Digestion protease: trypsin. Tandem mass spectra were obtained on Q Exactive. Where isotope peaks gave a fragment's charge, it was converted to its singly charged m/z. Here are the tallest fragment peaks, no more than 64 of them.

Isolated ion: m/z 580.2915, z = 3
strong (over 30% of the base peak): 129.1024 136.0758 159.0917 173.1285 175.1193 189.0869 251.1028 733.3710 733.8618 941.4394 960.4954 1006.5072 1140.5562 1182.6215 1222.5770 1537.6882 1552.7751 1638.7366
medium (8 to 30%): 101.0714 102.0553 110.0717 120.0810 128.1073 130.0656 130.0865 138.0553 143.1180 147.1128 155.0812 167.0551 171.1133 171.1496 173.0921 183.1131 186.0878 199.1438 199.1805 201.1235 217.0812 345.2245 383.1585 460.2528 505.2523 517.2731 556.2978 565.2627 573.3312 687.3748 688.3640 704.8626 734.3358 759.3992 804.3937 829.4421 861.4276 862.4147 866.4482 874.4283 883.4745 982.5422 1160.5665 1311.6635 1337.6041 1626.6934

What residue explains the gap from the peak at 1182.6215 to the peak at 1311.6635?
Gap: 129.0420 | Match: glutamate (E) | Residue mass: 129.0426

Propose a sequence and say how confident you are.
{"WSGPEAEVPESAARPR": "strong, 90%"}

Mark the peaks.
175.12 [y1], 883.47 [y8], 982.54 [y9], 556.30 [y10²⁺], 1182.62 [y11], 1311.66 [y12], 704.86 [y13²⁺], 733.37 [y14²⁺], 1552.78 [y15], 866.45 [y8-NH3], 102.06 [imm. E], 159.09 [imm. W]